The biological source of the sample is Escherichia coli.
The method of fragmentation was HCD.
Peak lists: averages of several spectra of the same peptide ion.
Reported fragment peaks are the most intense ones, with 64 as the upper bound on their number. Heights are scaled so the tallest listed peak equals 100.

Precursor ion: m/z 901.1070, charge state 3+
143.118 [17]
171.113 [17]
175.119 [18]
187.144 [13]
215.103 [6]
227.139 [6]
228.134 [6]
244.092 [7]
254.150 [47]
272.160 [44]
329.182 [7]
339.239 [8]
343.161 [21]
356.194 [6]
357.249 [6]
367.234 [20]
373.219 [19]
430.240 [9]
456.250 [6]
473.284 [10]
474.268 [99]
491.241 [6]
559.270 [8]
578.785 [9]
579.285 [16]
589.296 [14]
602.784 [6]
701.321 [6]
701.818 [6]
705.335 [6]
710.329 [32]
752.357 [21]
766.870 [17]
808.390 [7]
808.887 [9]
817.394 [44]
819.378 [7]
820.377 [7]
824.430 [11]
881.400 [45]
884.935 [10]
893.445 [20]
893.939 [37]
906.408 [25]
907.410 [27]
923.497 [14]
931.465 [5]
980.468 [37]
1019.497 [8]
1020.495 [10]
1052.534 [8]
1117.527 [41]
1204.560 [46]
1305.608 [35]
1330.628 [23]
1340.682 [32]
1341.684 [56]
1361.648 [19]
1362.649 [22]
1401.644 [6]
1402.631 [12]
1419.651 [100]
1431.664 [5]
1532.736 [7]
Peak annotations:
175.119 → y1
373.219 → y3
474.268 → y4
589.296 → y5
752.357 → y6
881.400 → y7
980.468 → y8
1117.527 → y9
559.270 → y9(2+)
1204.560 → y10
602.784 → y10(2+)
1305.608 → y11
1419.651 → y12
710.329 → y12(2+)
1532.736 → y13
766.870 → y13(2+)
817.394 → y14(2+)
356.194 → y3-NH3
456.250 → y4-H2O
1401.644 → y12-H2O
1402.631 → y12-NH3
701.321 → y12-H2O(2+)
701.818 → y12-NH3(2+)
808.390 → y14-H2O(2+)
808.887 → y14-NH3(2+)
893.445 → y16-H2O(2+)
893.939 → y16-NH3(2+)
143.118 → int. GI-CO
171.113 → int. GI
228.134 → int. IN
254.150 → int. GIT-H2O
272.160 → int. GIT
329.182 → int. EKA
Peptide call: N[+0.9840]APEEKAR[+0.9840]GITINTSHVEYDTPTR (prob. 95%)
Formula: C114H181N33O43
Calculated mass: 2700.2991 Da
Share of listed intensity explained: 66%
Bonds covered: 13 of 23
Stretches of unproven order: N1-I10, P22-T23